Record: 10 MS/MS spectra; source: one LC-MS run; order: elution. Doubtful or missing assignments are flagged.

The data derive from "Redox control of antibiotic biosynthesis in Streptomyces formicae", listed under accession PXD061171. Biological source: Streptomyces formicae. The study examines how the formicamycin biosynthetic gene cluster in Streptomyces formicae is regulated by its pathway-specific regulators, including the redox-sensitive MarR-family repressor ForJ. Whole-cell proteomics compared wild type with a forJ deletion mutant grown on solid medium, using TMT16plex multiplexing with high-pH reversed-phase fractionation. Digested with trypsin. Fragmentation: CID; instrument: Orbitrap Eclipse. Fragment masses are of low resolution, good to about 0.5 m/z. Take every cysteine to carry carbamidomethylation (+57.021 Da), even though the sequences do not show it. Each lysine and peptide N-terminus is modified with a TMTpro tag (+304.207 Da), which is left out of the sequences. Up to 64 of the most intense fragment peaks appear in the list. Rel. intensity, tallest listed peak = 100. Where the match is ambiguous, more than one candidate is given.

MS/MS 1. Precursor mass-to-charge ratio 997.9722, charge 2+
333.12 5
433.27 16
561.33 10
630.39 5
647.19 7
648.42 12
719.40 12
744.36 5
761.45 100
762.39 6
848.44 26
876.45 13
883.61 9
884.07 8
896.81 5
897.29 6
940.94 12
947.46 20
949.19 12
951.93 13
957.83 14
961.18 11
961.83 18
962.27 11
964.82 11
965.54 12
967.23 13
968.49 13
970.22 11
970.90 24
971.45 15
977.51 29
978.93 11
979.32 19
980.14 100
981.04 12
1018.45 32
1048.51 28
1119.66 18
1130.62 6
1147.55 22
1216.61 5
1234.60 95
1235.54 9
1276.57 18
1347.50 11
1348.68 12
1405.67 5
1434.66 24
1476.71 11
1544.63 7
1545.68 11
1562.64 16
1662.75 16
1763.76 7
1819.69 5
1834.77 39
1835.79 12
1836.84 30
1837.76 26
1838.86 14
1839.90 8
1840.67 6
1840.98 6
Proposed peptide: QQSAEEAADNGAGESAR
Probability correct: 0.99
Fragment matches: 333.12: y3; 433.27: b1; 561.33: b2; 647.19: y7; 648.42: b3; 719.40: b4; 744.36: y8-NH3; 761.45: y8; 762.39: y8 isotope; 848.44: b5; 876.45: y9; 947.46: y10; 977.51: b6; 1018.45: y11; 1048.51: b7; 1119.66: b8; 1130.62: y12-NH3; 1147.55: y12; 1216.61: b9-H2O; 1234.60: b9; 1235.54: b9 isotope; 1276.57: y13; 1347.50: y14; 1348.68: b10; 1405.67: b11; 1434.66: y15; 1476.71: b12; 1544.63: y16-H2O; 1545.68: y16-NH3; 1562.64: y16; 1662.75: b14

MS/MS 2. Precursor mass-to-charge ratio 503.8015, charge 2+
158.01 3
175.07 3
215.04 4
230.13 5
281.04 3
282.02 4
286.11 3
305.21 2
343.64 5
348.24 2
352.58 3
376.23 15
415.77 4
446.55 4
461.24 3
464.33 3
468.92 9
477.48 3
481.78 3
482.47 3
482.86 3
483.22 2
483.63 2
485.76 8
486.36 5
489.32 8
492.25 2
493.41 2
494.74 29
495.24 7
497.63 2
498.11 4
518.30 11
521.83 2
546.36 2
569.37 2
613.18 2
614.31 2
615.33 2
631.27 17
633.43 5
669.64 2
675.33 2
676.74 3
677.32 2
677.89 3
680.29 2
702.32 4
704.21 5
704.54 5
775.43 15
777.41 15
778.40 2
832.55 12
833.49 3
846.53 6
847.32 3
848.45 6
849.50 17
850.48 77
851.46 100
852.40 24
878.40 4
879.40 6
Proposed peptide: ALGSAQR
Probability correct: 0.95
Fragment matches: 175.07: y1; 348.24: a1; 376.23: b1; 461.24: y4; 489.32: b2; 494.74: precursor-H2O^2+; 518.30: y5; 546.36: b3; 615.33: b4-H2O; 631.27: y6; 633.43: b4; 704.54: b5; 832.55: b6; 833.49: b6 isotope

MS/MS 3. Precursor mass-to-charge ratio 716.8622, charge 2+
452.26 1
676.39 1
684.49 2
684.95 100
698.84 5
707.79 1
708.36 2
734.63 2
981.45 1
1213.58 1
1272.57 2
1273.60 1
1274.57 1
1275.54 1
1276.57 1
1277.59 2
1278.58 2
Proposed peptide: FNAAM(+15.99)SQSTR
Probability correct: 0.60
Fragment matches: no ion series assigned

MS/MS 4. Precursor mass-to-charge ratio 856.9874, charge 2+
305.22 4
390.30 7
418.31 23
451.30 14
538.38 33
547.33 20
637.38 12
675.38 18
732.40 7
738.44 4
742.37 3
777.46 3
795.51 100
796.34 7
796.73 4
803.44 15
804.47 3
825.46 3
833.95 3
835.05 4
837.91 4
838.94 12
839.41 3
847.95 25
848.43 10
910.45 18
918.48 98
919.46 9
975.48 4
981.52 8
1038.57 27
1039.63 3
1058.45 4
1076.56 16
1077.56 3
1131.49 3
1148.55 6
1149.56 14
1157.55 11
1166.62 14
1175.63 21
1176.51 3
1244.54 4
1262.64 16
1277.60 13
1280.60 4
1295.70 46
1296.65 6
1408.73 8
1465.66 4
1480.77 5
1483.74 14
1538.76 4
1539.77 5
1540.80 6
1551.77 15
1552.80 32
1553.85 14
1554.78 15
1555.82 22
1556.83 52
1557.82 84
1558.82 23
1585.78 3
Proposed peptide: IEQGADGTVSK
Probability correct: 0.99
Fragment matches: 390.30: a1; 418.31: b1; 451.30: y1; 538.38: y2; 547.33: b2; 637.38: y3; 675.38: b3; 732.40: b4; 738.44: y4; 777.46: y5-H2O; 795.51: y5; 796.34: y5 isotope; 803.44: b5; 804.47: b5 isotope; 847.95: precursor-H2O^2+; 910.45: y6; 918.48: b6; 919.46: b6 isotope; 975.48: b7; 981.52: y7; 1038.57: y8; 1039.63: y8 isotope; 1058.45: b8-H2O; 1076.56: b8; 1077.56: b8 isotope; 1148.55: y9-H2O; 1149.56: y9-NH3; 1157.55: b9-H2O; 1166.62: y9; 1175.63: b9; 1176.51: b9 isotope; 1244.54: b10-H2O; 1262.64: b10; 1277.60: y10-H2O; 1295.70: y10; 1296.65: y10 isotope

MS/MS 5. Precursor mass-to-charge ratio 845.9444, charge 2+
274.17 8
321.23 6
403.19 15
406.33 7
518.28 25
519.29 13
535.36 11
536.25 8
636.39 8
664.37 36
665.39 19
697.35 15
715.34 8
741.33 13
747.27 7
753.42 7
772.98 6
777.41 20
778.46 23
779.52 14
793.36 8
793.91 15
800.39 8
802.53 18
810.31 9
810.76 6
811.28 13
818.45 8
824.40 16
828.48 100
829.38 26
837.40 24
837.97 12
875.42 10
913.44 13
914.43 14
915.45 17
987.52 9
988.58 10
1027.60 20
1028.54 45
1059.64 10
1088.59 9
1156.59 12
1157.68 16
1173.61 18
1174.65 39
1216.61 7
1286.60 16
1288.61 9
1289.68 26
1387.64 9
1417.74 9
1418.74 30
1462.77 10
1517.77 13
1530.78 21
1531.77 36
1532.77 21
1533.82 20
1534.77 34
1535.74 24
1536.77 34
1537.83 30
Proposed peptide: TEEPLLADDEVR
Probability correct: 0.95
Fragment matches: 274.17: y2; 403.19: y3; 406.33: b1; 518.28: y4; 535.36: b2; 636.39: a3; 664.37: b3; 665.39: b3 isotope; 800.39: y7-NH3; 913.44: y8-NH3; 987.52: b6; 1027.60: y9; 1156.59: y10; 1173.61: b8; 1288.61: b9; 1417.74: b10

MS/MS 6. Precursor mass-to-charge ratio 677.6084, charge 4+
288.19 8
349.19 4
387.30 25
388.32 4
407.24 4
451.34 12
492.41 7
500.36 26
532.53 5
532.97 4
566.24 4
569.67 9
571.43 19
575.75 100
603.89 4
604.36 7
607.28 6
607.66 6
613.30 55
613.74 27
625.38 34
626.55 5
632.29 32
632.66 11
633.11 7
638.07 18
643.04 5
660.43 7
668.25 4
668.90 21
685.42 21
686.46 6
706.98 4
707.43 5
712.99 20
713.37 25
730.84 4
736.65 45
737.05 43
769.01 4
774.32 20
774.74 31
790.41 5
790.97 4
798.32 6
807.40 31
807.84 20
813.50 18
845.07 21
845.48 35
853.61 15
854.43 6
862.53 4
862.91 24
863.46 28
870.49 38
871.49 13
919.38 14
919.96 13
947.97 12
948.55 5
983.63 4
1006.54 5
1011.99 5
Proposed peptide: APHSPFDHTATEELGQNAIVIR
Probability correct: 0.99
Fragment matches: 288.19: y2; 349.19: b4^2+; 387.30: y3; 388.32: y3 isotope; 407.24: y7^2+; 492.41: y9^2+; 500.36: y4; 571.43: y5; 575.75: b13^3+; 613.30: b14^3+; 632.29: b15^3+; 685.42: y6; 686.46: y6 isotope; 707.43: y13^2+; 713.37: b17^3+; 736.65: b18^3+; 774.74: b19^3+; 798.32: b12^2+; 807.40: b20^3+; 813.50: y7; 845.48: b21^3+; 862.91: b13^2+; 870.49: y8; 871.49: y8 isotope; 919.38: b14^2+; 947.97: b15^2+; 983.63: y9; 1011.99: b16^2+

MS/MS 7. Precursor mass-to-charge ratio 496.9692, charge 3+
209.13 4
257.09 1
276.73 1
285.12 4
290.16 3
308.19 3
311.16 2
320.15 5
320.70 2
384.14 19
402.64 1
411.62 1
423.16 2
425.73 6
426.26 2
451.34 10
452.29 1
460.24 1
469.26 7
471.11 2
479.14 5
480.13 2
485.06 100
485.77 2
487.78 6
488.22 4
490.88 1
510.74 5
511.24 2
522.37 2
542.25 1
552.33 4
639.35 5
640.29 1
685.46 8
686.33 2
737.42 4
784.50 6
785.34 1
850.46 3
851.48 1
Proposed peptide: FLDGISTK
Probability correct: 0.90
Fragment matches: 320.15: y3^2+; 425.73: b5^2+; 451.34: y1; 469.26: b6^2+; 552.33: y2; 639.35: y3; 640.29: y3 isotope; 737.42: b4; 850.46: b5; 851.48: b5 isotope

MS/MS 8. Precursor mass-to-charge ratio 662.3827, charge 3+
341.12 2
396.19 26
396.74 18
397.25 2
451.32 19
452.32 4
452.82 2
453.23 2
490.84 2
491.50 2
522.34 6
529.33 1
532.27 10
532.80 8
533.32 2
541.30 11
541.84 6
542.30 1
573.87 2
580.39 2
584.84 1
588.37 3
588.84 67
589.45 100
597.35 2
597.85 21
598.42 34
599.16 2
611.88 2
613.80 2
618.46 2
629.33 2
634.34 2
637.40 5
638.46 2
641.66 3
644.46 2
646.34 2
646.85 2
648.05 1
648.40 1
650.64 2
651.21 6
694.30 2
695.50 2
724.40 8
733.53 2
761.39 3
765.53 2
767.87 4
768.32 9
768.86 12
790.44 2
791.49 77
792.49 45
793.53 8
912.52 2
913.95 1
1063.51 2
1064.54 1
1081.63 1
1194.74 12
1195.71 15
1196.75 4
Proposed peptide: SIAEGAFTIPGWK
Probability correct: 0.50
Close rivals: SLAEGAFTIPGWK 0.50
Fragment matches for the leading candidate: 396.19: y4^2+; 451.32: y1; 452.32: y1 isotope; 532.27: b8-H2O^2+; 541.30: b8^2+; 588.84: b9-H2O^2+; 597.85: b9^2+; 637.40: y2; 638.46: y2 isotope; 694.30: y3; 768.32: b12^2+; 791.49: y4; 792.49: y4 isotope; 1194.74: b9

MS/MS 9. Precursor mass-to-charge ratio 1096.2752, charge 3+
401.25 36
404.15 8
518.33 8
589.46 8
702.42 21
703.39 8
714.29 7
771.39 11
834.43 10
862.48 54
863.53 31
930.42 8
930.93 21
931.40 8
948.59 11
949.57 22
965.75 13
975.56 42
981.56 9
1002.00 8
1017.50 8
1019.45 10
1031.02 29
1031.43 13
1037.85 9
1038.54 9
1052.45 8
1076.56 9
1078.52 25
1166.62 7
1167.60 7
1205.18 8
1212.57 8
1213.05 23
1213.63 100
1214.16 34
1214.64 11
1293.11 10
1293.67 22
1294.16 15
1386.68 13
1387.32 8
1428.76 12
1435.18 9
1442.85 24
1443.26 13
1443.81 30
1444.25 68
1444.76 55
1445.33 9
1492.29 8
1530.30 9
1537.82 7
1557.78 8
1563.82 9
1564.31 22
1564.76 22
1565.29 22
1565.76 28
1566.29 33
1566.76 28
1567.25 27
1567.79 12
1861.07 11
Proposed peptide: VNALCPGPVNTPLLQELFAKDPER
Probability correct: 0.99
Fragment matches: 401.25: y3; 404.15: b1; 518.33: b2; 589.46: b3; 702.42: b4; 703.39: b4 isotope; 834.43: a5; 862.48: b5; 863.53: b5 isotope; 930.93: y13^2+ or b15-H2O^2+; 948.59: y5; 1019.45: y6; 1038.54: y15^2+; 1166.62: y7; 1212.57: b9; 1213.63: y19^2+; 1293.67: y20^2+; 1386.68: b20^2+; 1444.25: b21^2+; 1492.29: b22^2+; 1861.07: b15-H2O

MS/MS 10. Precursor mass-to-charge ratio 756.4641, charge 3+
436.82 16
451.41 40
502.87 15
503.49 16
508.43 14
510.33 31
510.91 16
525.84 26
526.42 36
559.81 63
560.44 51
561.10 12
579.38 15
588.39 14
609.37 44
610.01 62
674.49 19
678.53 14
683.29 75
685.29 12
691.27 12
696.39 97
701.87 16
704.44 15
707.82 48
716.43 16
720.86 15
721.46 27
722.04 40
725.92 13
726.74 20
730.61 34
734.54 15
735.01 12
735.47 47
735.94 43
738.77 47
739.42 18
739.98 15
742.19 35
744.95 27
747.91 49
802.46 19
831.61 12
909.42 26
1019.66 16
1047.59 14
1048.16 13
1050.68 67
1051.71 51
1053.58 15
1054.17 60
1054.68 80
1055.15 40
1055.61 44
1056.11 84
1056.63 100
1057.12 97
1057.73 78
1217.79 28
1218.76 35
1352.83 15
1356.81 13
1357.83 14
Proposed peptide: VVVGGGVFVVPFVQQK
Probability correct: 0.90
Fragment matches: 451.41: y1; 503.49: b2; 510.33: b8^2+; 525.84: y6^2+; 559.81: b9^2+; 579.38: y2; 609.37: b10^2+; 716.43: b5; 747.91: y10^2+; 909.42: b15^2+; 1019.66: b8; 1050.68: y6; 1051.71: y6 isotope; 1217.79: b10